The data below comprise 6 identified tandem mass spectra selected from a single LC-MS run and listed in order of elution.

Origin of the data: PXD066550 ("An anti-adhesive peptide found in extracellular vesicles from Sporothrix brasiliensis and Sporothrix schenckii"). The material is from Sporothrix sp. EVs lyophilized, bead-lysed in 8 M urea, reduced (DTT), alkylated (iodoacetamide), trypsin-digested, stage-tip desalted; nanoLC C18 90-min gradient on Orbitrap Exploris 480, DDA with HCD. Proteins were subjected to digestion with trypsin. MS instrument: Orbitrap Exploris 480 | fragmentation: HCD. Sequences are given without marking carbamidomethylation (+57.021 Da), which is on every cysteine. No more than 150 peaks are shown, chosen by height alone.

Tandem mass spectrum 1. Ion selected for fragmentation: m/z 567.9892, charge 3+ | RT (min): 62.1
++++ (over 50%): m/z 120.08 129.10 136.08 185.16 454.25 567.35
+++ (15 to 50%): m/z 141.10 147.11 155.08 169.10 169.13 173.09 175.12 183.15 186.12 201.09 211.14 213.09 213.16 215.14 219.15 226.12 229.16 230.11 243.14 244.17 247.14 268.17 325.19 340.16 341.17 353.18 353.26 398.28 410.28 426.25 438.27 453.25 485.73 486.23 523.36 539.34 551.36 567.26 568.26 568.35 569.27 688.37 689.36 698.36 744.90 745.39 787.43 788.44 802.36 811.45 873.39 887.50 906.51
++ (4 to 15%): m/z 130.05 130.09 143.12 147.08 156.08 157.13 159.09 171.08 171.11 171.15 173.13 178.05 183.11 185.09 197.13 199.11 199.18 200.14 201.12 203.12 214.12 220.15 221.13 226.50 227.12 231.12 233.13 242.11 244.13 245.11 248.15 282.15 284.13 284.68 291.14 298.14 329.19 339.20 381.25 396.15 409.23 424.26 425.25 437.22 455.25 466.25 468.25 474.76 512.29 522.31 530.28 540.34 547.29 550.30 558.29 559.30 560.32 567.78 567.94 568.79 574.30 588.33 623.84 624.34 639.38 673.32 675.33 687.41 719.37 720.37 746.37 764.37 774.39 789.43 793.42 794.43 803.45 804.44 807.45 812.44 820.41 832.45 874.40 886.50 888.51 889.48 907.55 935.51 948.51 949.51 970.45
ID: LVLEVAQHLGEHTVR with an M+1 precursor
Estimated confidence: strong
Elemental formula: C75H125N23O22
Theoretical neutral mass: 1699.9370 Da
Intensity explained: 12%
Order not fixed by the main ion series: L1-V2, A6-Q7, G10-E11, H12-V14
Peak annotations:
y1 175.12
a2 185.16
b2 213.16
y6-NH3++ 341.17
y8++ 474.76
y4 512.29
b10-NH3++ 522.31
y10++ 574.30
y11++ 623.84
y11++ iso1 624.34
y12++ 688.37
y6 698.36
y13++ 744.90
y13++ iso1 745.39
y7-H2O 793.42
y7 811.45
y8 948.51
y8 iso1 949.51

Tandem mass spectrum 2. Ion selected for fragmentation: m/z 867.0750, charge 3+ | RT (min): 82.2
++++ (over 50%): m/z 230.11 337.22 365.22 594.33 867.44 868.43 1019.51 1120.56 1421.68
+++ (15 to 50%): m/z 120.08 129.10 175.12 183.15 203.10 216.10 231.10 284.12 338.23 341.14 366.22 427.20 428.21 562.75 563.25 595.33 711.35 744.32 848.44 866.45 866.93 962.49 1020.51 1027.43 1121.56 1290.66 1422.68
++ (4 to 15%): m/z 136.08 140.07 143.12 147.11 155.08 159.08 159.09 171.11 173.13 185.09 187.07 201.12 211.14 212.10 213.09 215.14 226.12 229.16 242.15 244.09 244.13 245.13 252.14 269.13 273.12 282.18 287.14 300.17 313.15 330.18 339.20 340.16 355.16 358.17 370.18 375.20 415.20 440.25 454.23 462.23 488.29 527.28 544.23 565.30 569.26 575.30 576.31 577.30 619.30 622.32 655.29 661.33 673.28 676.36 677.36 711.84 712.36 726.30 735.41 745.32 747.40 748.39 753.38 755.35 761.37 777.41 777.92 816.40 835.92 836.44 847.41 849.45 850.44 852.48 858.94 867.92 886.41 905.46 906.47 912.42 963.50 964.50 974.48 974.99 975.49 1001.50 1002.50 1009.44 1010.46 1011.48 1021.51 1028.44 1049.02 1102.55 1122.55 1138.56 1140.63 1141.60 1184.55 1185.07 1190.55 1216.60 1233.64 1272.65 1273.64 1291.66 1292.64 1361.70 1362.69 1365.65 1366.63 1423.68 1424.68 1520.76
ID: TESDAFGEIQVPADKYWGAQTER with an M+1 precursor
Estimated confidence: strong
Elemental formula: C114H168N30O40
Theoretical neutral mass: 2597.2034 Da
Intensity explained: 23%
Order not fixed by the main ion series: T1-E2, S3-F6, G7-Q10, P12-D14, G18-E22
Peak annotations:
imm(F) 120.08
imm(Y) 136.08
imm(W) 159.09
y1 175.12
a2 203.10
b2-H2O 213.09
b2 231.10
int. PAD 284.12
y2-NH3 287.14
int. GAQT 358.17
y7-H2O++ 415.20
int. GEIQ 428.21
y6 661.33
y12++ 711.35
y12++ iso1 711.84
y14-NH3++ 816.40
y7 847.41
y17++ 974.48
y17++ iso1 974.99
y17++ iso2 975.49
y8 1010.46
y9-H2O 1120.56
y9-H2O iso1 1121.56
y9 1138.56
y21++ 1184.55
y12 1421.68
y12 iso1 1422.68
y12 iso2 1423.68
y12 iso3 1424.68
y13 1520.76

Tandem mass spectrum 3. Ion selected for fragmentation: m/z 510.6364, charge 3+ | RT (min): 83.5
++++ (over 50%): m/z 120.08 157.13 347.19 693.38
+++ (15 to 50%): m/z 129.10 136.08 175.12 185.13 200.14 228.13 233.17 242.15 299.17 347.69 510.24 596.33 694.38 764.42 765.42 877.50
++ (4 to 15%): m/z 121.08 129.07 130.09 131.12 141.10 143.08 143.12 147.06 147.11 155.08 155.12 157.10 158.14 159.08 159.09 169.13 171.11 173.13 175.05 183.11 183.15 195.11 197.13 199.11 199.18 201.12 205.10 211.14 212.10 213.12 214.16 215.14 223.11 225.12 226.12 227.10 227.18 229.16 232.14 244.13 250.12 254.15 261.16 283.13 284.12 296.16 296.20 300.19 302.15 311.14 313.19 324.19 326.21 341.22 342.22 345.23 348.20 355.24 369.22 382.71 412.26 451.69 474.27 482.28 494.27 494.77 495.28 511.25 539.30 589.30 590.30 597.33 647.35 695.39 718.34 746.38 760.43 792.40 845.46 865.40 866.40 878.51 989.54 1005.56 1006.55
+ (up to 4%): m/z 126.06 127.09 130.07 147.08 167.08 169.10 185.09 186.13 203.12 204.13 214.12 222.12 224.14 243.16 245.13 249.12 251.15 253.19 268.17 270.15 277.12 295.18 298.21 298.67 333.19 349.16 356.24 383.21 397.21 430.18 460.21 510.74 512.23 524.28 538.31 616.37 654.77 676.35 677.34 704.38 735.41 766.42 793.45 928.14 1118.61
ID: ALNLLQLAPGGHLGR
Estimated confidence: very strong
Elemental formula: C68H116N22O18
Theoretical neutral mass: 1528.8838 Da
Intensity explained: 43%
Specificity: one end was not made by the enzyme
Order not fixed by the main ion series: A1-L2
Peak annotations:
a2 157.13
a2 iso1 158.14
y1 175.12
b2 185.13
b2 iso1 186.13
int. PGG 212.10
int. APG 226.12
y2 232.14
y6++ 298.67
b3 299.17
int. QLA 313.19
int. LNL 341.22
int. LNL iso1 342.22
y3 345.23
y7++ 347.19
y7++ iso1 347.69
y7++ iso2 348.20
int. PGGH 349.16
int. LLQ 355.24
int. LLQ iso1 356.24
y8++ 382.71
y8++ iso1 383.21
b4 412.26
y4 482.28
y5 539.30
y6 596.33
y6 iso1 597.33
y12++ 616.37
y7-NH3 676.35
y7 693.38
y7 iso1 694.38
y7 iso2 695.39
y8 764.42
y8 iso1 765.42
y8 iso2 766.42
y9 877.50
y9 iso1 878.51
y10 1005.56
y10 iso1 1006.55

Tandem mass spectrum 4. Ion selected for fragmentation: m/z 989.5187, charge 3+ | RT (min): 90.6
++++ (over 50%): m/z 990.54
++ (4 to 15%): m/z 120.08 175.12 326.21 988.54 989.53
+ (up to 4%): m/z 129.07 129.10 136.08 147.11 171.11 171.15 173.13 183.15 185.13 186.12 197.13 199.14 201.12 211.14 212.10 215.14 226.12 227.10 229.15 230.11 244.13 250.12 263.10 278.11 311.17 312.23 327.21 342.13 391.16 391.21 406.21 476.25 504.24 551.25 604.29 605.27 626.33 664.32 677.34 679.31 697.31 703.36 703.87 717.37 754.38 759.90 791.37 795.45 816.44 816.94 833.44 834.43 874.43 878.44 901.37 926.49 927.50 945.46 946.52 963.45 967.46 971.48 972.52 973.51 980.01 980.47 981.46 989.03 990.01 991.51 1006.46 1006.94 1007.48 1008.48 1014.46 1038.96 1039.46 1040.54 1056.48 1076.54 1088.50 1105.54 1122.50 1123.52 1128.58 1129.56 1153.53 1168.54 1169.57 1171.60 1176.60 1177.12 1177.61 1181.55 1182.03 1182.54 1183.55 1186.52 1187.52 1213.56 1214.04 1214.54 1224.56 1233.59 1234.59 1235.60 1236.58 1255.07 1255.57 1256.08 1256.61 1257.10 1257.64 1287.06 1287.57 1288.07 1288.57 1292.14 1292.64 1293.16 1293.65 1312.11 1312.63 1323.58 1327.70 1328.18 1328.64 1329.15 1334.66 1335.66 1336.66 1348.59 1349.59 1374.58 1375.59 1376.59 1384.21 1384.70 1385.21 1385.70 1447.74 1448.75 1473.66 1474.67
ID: VVLAACSWQRPHLIVLDEPTNYLDR with an M+1 precursor
Estimated confidence: very strong
Elemental formula: C133H209N37O38S
Theoretical neutral mass: 2964.5280 Da
Intensity explained: 15%
Order not fixed by the main ion series: S7-R10, P11-H12, P19-D24
Peak annotations:
imm(Y) 136.08
a2 171.15
y1 175.12
b2 199.14
b3 312.23
int. DEP 342.13
y8++ 504.24
b11-NH3++ 626.33
b12++ 703.36
b12++ iso1 703.87
b13++ 759.90
b14++ 816.44
b14++ iso1 816.94
y7 878.44
y8 1007.48
y8 iso1 1008.48
y9 1122.50
b10 1171.60
y19++ 1176.60
y10 1235.60
y20++ 1256.61
y20++ iso1 1257.10
y21++ 1292.14
y11 1334.66
y11 iso1 1335.66
y11 iso2 1336.66
y23++ 1384.21
y23++ iso1 1384.70
y23++ iso2 1385.21
y23++ iso3 1385.70
y12 1447.74
y12 iso1 1448.75

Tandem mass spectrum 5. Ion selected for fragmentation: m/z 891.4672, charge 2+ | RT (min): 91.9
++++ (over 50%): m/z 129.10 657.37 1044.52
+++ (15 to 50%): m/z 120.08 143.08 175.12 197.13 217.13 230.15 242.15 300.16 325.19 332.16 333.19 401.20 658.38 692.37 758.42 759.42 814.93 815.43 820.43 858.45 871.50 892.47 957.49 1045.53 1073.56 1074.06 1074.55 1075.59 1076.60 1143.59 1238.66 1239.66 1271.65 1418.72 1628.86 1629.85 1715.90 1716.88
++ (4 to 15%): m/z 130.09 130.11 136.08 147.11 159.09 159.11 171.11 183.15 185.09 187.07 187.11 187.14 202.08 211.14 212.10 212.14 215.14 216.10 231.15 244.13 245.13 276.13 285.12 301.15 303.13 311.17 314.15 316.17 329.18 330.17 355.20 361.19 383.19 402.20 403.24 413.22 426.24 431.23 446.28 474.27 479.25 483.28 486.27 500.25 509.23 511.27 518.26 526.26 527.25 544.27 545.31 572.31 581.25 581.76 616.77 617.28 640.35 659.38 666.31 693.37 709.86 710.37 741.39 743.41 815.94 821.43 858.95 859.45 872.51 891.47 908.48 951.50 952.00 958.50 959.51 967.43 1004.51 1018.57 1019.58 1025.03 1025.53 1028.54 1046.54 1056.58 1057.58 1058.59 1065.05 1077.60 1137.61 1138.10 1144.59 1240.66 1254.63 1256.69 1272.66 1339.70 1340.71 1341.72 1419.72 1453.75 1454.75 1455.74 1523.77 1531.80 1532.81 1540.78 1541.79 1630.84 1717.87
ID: AAVSNTYGFLTPNLWK
Estimated confidence: very strong
Elemental formula: C84H124N20O23
Theoretical neutral mass: 1780.9148 Da
Intensity explained: 41%
Specificity: one end was not made by the enzyme
Order not fixed by the main ion series: P12-N13
Peak annotations:
imm(F) 120.08
y1-H2O 129.10
y1-NH3 130.09
y1-H2O iso1 130.11
imm(Y) 136.08
b2 143.08
y1 147.11
imm(W) 159.09
b3 242.15
int. SNT-H2O 285.12
int. SNT 303.13
b4-H2O 311.17
y2-NH3 316.17
int. PNL 325.19
b4 329.18
y2 333.19
y3 446.28
b6-H2O 526.26
b6-NH3 527.25
b6 544.27
y5-NH3 640.35
y5 657.37
y5 iso1 658.38
y5 iso2 659.38
y6-NH3 741.39
y6 758.42
y6 iso1 759.42
y14++ 820.43
y7 871.50
y7 iso1 872.51
parent++ 891.47
y8 1018.57
y8 iso1 1019.58
y9-H2O 1057.58
y9-H2O iso1 1058.59
y9 1075.59
y9 iso1 1076.60
y9 iso2 1077.60
y10 1238.66
y10 iso1 1239.66
y10 iso2 1240.66
y11 1339.70
y11 iso1 1340.71
y11 iso2 1341.72
y12 1453.75
y12 iso1 1454.75
y12 iso2 1455.74
y13-NH3 1523.77
y13 1540.78
y13 iso1 1541.79

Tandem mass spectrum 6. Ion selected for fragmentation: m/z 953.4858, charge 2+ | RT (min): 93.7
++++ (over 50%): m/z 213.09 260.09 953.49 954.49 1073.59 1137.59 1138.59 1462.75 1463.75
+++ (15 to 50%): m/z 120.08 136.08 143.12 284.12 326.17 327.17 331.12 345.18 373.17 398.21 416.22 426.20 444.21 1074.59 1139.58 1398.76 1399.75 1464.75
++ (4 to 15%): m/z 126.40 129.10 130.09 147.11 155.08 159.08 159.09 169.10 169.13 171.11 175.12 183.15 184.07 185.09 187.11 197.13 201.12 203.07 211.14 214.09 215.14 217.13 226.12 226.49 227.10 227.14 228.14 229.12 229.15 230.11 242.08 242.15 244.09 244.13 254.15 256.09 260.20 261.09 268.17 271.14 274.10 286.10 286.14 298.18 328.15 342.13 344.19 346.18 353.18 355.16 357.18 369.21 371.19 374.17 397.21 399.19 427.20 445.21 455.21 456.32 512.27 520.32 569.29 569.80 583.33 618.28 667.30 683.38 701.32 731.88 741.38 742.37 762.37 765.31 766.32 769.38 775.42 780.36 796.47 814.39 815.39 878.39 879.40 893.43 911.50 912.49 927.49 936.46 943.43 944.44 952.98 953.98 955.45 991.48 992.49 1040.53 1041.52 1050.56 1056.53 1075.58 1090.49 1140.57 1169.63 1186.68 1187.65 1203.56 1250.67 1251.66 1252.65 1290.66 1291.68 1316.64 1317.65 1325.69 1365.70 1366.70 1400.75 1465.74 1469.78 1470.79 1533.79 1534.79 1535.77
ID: SN[Deamidated]GLAPDIPEDLYM[Oxidation]LIK
Estimated confidence: very strong
Elemental formula: C85H136N18O29S
Theoretical neutral mass: 1904.9441 Da
Intensity explained: 58%
Order not fixed by the main ion series: S1-N2, M14-L15
Peak annotations:
y1-H2O 129.10
y1-NH3 130.09
imm(Y) 136.08
y1 147.11
b2 203.07
b3-H2O 242.08
int. GLA 242.15
b3 260.09
y2 260.20
b3 iso1 261.09
int. APD 284.12
int. N[Deamidated]GL 286.14
int. PDI 326.17
int. PED 342.13
a4 345.18
a4 iso1 346.18
b4-H2O 355.16
int. N[Deamidated]GLA 357.18
b4 373.17
b4 iso1 374.17
int. LAPD 397.21
a5 416.22
b5-H2O 426.20
b5-H2O iso1 427.20
b5 444.21
int. DIPE 455.21
y4-CH4SO 456.32
y4 520.32
y9++ 569.29
y9++ iso1 569.80
int. PEDLY 618.28
y5 683.38
y12++ 731.88
a8 741.38
b8 769.38
y6 796.47
y7 911.50
parent++ 953.49
y8 1040.53
y9-CH4SO 1073.59
y9-CH4SO iso1 1074.59
y9 1137.59
y9 iso1 1138.59
y9 iso2 1139.58
y10-CH4SO 1186.68
y10 1250.67
y11 1365.70
y11 iso1 1366.70
y12-CH4SO 1398.76
y12-CH4SO iso1 1399.75
y12-CH4SO iso2 1400.75
y12 1462.75
y12 iso1 1463.75
y12 iso2 1464.75
y13 1533.79
y13 iso1 1534.79